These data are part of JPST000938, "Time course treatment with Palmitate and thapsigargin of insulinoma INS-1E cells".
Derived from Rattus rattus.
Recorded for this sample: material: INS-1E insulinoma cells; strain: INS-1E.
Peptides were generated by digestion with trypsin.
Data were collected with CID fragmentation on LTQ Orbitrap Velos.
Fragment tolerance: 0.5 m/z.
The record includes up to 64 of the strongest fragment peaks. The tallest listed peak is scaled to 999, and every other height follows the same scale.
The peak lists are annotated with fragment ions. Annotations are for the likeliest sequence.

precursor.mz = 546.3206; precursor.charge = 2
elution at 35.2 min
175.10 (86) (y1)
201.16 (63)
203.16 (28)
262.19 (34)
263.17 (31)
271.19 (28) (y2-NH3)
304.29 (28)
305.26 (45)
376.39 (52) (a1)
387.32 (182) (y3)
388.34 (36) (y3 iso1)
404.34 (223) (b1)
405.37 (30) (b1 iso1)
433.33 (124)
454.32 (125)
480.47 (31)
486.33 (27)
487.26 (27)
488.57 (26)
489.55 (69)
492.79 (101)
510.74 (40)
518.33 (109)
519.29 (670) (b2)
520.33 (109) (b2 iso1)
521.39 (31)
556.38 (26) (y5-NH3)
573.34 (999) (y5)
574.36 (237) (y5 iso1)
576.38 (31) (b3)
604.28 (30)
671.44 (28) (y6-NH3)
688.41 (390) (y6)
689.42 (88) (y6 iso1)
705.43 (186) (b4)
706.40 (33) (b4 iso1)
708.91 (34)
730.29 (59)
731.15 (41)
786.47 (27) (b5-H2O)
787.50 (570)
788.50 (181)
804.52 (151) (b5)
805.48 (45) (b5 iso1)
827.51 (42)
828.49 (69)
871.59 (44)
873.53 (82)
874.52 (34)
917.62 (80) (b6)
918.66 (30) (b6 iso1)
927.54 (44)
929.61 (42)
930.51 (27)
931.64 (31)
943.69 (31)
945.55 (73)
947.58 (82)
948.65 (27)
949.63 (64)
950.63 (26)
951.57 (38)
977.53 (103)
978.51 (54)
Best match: [iTRAQ8plex]-VDGEVLR
Match confidence: firm
PTMs: an iTRAQ 8-plex tag on the N-terminus
Intensity explained: 58%
Cleavages seen: 6 of 6
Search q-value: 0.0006
Measured neutral mass: 1090.627 Da